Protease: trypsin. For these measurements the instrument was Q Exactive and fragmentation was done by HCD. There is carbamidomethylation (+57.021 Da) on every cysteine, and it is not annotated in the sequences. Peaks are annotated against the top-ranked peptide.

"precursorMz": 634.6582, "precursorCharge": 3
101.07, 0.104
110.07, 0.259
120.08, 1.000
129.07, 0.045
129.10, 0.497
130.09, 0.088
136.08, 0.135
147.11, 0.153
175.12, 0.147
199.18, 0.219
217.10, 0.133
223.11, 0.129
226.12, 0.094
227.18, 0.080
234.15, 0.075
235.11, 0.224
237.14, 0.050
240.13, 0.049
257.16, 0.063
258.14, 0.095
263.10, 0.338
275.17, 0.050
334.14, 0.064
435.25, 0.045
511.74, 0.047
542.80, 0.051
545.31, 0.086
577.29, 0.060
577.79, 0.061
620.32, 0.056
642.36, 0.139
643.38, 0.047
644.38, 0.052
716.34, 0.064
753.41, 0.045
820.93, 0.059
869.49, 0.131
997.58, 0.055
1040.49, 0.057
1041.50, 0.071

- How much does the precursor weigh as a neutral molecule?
  Multiplying (m/z − 1.00728) by 3 gives a neutral mass of 1900.953 Da.

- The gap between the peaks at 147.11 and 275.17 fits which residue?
  Taking the difference yields 128.06, in agreement with glutamine (Q), residue mass 128.06.

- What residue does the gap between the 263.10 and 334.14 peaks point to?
  The peaks are 71.04 apart, matching alanine (A) with residue mass 71.04.

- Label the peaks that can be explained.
  immonium F = 120.08; y1-H2O = 129.10; b2 = 263.10; immonium H = 110.07; a2 = 235.11; y1 = 147.11; y8 = 869.49; immonium Q = 101.07; y2-NH3 = 258.14; int(PQ) = 226.12; y1-NH3 = 130.09; y5 = 545.31; b3 = 334.14; y2-H2O = 257.16; y9 = 997.58; y6 = 644.38; y2 = 275.17; int(HV) = 237.14; y8++ = 435.25

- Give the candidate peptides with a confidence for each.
  FDATSM[Oxidation]HVKPQVAAQQK
Posterior probability: 99%

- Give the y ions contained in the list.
  y1, y2, y5, y6, y8 and y9.

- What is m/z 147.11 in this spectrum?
  m/z 147.11 corresponds to y1, i.e. the last residue (K), charge 1+.

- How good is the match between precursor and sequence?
  By calculation the m/z is 634.6561, which means an error of +3.3 ppm.